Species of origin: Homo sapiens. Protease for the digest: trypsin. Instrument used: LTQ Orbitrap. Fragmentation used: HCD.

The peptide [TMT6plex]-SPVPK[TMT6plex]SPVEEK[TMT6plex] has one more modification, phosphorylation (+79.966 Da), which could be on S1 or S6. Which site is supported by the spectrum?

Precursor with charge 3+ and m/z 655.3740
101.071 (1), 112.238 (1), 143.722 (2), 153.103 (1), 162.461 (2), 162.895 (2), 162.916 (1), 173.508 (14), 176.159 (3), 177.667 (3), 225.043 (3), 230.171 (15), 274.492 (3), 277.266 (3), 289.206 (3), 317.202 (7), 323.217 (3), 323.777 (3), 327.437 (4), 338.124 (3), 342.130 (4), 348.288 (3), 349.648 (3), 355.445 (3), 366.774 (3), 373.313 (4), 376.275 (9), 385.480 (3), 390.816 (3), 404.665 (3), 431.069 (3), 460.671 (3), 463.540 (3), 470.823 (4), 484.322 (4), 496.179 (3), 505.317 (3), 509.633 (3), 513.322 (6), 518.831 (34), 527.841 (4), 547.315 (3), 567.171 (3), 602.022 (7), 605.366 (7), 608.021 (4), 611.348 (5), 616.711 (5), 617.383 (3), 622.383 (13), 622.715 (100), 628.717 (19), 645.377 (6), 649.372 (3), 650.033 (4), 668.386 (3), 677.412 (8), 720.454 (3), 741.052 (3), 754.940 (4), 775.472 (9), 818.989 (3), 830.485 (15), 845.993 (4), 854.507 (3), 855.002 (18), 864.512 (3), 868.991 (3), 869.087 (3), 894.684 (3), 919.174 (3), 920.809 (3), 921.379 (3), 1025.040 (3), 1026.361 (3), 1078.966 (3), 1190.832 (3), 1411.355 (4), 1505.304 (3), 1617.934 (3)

The modification is on S6: [TMT6plex]-SPVPK[TMT6plex]S[Phospho]PVEEK[TMT6plex]. On the basis of b1 at 317.202, b5^2 at 484.322 and b3 at 513.322, the site that fits is S6, not S1.

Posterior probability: 0.98
Interpreted peaks: 376.275 y1, 505.317 y2, 830.485 y5, 317.202 b1, 513.322 b3, 484.322 b5^2, 677.412 y8-H3PO4^2, 775.472 y10-H3PO4^2, 518.831 b6-H3PO4^2, 289.206 a1, 622.715 precursor-H3PO4^3, 649.372 precursor-H2O^3, 230.171 tag ion